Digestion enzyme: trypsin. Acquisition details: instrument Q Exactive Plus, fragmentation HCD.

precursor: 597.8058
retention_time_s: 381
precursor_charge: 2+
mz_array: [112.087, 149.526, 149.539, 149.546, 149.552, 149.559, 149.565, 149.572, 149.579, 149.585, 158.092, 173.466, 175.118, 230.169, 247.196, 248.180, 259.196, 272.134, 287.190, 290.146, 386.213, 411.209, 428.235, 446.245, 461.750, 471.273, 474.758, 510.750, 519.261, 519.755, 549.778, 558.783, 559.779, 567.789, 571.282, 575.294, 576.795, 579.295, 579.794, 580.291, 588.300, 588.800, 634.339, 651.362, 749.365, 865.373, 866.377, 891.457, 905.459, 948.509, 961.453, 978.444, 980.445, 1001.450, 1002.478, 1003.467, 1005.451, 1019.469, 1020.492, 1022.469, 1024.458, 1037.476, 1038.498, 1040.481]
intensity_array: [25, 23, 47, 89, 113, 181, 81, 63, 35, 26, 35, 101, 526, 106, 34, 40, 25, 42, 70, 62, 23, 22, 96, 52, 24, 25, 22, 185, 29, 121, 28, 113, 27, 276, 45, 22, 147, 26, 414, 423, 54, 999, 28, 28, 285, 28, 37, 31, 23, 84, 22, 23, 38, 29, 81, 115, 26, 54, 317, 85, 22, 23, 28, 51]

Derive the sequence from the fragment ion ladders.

Precursor record: m/z 597.8058 | charge 2+ | neutral mass 1193.597 Da.

y series, read from the C-terminus, starting from water plus a proton (19.018):
y1 175.118: +156.100 = R
y2 290.146: +115.028 = D
y3 446.245: +156.099 = R
Delta mass, final y ion to intact peptide (MH+): 748.36 = residues not identified by this step

From a start of one proton (1.007), the b ions read from the N-terminal end:
b1 287.190: +286.183 = G with the terminal +229.16
b3 471.273: +184.083 = a gap that could be P + S
b4 634.339: +163.066 = Y
b5 749.365: +115.026 = D
b6 905.459: +156.094 = R
b7 1020.492: +115.033 = D
Spacing between the final b ion and MH+ minus water: 156.10 = R

From these steps alone: (tmt)-G<gap 184.083>YDRDR.

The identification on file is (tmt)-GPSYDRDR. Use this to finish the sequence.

184.083: PS, 184.085 by calculation
Calculated mass 1193.599 Da; observed 1193.597 Da.

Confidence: almost certain
Peaks accounted for:
- 112.09: imm R-NH3
- 158.09: y1-NH3
- 175.12: y1
- 230.17: whole tag
- 259.20: a1
- 272.13: y2-H2O
- 287.19: b1
- 290.15: y2
- 428.24: y3-H2O
- 446.25: y3
- 471.27: b3
- 510.75: b7 2+
- 588.80: precursor-H2O 2+
- 634.34: b4
- 749.37: b5
- 905.46: b6
- 1002.48: b7-H2O
- 1003.47: b7-NH3
- 1020.49: b7